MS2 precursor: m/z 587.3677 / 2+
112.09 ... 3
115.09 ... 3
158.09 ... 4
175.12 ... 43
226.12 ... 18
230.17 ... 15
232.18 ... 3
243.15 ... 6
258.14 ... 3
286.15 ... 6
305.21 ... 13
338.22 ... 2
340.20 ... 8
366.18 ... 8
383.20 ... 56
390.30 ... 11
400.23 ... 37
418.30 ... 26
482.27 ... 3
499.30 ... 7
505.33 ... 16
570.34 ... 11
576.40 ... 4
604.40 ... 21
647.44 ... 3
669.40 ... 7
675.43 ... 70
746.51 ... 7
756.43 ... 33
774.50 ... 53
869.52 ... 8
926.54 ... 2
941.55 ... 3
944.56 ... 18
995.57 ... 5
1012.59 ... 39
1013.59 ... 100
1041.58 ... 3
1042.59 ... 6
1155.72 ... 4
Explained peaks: y(1) at 175.12; y(3) at 400.23; y(4) at 499.30; y(5) at 570.34; y(6) at 669.40; y(7) at 756.43; b(1) at 418.30; b(2) at 505.33; b(3) at 604.40; b(4) at 675.43; b(5) at 774.50; y(1)-17 at 158.09; y(2)-17 at 286.15; y(3)-17 at 383.20; y(4)-17 at 482.27; a(1) at 390.30; a(3) at 576.40; a(4) at 647.44; a(5) at 746.51; internal PQ at 226.12; internal SVA at 258.14; Imm-R-17 at 112.09; whole tag at 305.21
Peptide call: [+304.2071]-LSVAVPQR
Confidence: 99%
Modifications: a TMTpro tag on the N-terminus | Elemental formula: C46[13C]7H93N13[15N]2O14 | Calculated monoisotopic mass: 1172.7202 Da | Mass error: +0.6 ppm | Explained intensity: 66% | Bonds covered: 6 of 7 | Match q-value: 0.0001 | Protein: Titin (Ttn, A2ASS6) | Protein positions: 10356-10363 | Taxon: Mus musculus | Precursor neutral mass: 1172.721 Da | Stretches of unproven order: P6-Q7

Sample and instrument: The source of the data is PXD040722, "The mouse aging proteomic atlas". The sample analysed here came from Mus musculus. Sample conditions: strain: C57BL/6J; genotype: wild type; mixed in run: ages 6, 15, 24 and 30 months. Digestion enzyme: trypsin. The mass spectrometer was Orbitrap Fusion Lumos.